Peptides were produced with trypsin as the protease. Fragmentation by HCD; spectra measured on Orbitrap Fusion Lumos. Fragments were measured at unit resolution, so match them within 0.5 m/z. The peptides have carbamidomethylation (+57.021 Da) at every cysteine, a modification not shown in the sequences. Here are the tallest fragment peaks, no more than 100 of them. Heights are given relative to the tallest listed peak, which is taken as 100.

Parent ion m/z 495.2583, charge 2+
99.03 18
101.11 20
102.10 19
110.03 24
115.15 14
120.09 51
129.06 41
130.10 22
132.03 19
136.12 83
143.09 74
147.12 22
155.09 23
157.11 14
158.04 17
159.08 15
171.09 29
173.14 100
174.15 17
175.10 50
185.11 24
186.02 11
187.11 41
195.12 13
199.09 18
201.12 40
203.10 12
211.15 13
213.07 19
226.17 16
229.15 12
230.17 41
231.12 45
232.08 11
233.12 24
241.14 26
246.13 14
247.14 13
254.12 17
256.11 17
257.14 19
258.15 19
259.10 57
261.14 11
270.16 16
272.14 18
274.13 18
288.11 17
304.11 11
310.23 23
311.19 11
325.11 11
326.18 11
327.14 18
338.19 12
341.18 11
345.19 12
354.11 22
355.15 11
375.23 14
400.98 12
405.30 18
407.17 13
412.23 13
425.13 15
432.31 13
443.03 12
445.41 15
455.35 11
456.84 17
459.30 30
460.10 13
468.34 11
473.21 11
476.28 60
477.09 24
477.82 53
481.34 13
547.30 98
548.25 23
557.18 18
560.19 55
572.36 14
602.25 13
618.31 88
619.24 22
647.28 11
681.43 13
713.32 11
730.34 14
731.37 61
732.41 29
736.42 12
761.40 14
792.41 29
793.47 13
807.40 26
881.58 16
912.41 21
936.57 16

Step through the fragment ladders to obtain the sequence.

The precursor ion (m/z 495.2583, charge 2+) has a neutral mass of 988.502 Da.

y series, read from the C-terminus, starting from water plus a proton (19.018):
y1 175.10: +156.08 = R
y3 405.30: +230.20 = a gap consistent with D + D, or E + T, or M + V
y4 476.28: +70.98 = A
y5 547.30: +71.02 = A
y6 618.31: +71.01 = A
y7 731.37: +113.06 = L/I
Last y ion to whole peptide (MH+): 258.14 = a gap consistent with E + E

That gives (258.14 Da)LAAA(230.20 Da)R; these steps do not settle the rest. L stands for leucine or isoleucine, which have the same mass.

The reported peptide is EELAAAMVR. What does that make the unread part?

258.14: EE, 258.085 by calculation
230.20: MV, 230.109 by calculation
Peptide mass: 988.501 Da (calculated).

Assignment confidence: near certain, 99%
Annotated peaks:
* 547.30 = y5
* 618.31 = y6
* 731.37 = y7
* 476.28 = y4
* 259.10 = b2
* 175.10 = y1
* 231.12 = a2
* 732.41 = y7+i
* 241.14 = b2-H2O
* 477.09 = y4+i
* 548.25 = y5+i
* 354.11 = b3-H2O
* 619.24 = y6+i
* 257.14 = y2-NH3
* 274.13 = y2 or y5^2
* 405.30 = y3
* 158.04 = y1-NH3
* 157.11 = y1-H2O